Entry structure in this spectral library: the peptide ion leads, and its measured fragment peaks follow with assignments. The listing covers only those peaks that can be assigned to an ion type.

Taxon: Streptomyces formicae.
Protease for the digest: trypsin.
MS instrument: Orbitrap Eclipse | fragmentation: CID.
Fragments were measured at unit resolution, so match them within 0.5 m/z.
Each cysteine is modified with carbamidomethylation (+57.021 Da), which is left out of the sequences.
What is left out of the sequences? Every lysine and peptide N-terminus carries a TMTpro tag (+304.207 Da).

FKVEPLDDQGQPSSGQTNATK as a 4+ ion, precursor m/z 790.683
451.3 24 y1+
492.3 4 b3++
552.4 49 y2+
553.3 13 y2+ 13C
556.8 24 b4++
623.2 19 y3+
638.8 12 y10-H2O++
647.9 31 y10++
737.5 16 y4+
777.4 35 b8++
838.4 5 y5+
840.9 12 b9++
934.0 100 b11++
1025.5 12 b13++
1069.5 12 b14++
1162.0 12 b16++
1212.2 5 b17++
1294.6 6 y10+
Chance of being right: 99%

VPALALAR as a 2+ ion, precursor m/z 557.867
175.1 3 y1+
342.2 3 y3-NH3+
376.3 13 a1+
404.3 70 b1+
548.9 31 parent-H2O++
572.3 7 b3+
685.4 6 b4+
711.5 100 y7+
712.5 5 y7+ 13C
756.5 19 b5+
869.6 8 b6+
940.6 14 b7+
941.5 3 b7+ 13C
Chance of being right: 99%